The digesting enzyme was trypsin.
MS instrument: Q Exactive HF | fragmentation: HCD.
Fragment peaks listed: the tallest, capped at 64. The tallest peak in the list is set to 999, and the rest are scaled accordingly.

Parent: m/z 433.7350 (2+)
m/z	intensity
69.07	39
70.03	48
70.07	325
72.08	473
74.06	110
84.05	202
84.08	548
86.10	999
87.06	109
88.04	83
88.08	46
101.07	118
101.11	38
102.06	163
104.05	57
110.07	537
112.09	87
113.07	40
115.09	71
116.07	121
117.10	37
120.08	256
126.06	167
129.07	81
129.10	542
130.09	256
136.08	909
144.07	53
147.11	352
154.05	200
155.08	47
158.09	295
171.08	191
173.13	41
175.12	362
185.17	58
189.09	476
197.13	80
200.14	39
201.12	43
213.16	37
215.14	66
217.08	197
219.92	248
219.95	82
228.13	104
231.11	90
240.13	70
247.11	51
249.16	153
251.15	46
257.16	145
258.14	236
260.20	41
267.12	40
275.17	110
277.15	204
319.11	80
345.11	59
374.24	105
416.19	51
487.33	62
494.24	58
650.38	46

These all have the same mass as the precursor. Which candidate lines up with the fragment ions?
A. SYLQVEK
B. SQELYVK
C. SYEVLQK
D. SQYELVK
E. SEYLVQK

SEYLVQK (E).

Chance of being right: 0.98
Peak labels: 72.08 is imm. V | 84.05 is imm. E-H2O | 84.08 is imm. K-NH3 | 86.10 is imm. L/I | 101.07 is imm. Q | 101.11 is imm. K | 102.06 is imm. E | 129.10 is y1-H2O | 130.09 is y1-NH3 | 136.08 is imm. Y | 147.11 is y1 | 189.09 is a2 | 217.08 is b2 | 257.16 is y2-H2O | 258.14 is y2-NH3 | 275.17 is y2 | 374.24 is y3 | 487.33 is y4 | 650.38 is y5